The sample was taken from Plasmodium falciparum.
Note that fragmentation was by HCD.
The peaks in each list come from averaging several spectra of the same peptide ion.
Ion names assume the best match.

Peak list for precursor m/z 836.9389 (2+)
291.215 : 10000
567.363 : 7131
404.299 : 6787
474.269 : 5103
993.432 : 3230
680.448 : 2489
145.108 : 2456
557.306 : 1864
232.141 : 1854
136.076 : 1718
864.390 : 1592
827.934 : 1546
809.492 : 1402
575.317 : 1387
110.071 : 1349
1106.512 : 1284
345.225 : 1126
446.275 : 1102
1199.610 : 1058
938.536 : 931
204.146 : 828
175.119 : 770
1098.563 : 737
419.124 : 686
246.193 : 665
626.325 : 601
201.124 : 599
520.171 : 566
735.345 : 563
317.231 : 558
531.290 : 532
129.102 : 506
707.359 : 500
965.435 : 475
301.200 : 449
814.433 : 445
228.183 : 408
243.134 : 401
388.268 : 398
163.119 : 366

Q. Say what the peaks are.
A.
136.076	Imm-Y
145.108	whole tag
204.146	a1
232.141	b1
243.134	int. LE
291.215	y1
317.231	a2
345.225	b2
404.299	y2
419.124	int. C[Carbamidomethyl]EE
446.275	a3
474.269	b3
520.171	int. ETC[Carbamidomethyl]E
557.306	b4-H2O
567.363	y3
575.317	b4
680.448	y4
707.359	a5
735.345	b5
809.492	y5
827.934	parent-H2O 2+
864.390	b6
938.536	y6
965.435	a7
993.432	b7
1098.563	y7
1106.512	b8
1199.610	y8

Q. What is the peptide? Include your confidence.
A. {"[iTRAQ4plex]-SLETC[Carbamidomethyl]EEIYLK[iTRAQ4plex]": 0.99}

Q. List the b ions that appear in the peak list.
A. b1, b2, b3, b4, b5, b6, b7 and b8.

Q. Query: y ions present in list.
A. y1, y2, y3, y4, y5, y6, y7 and y8.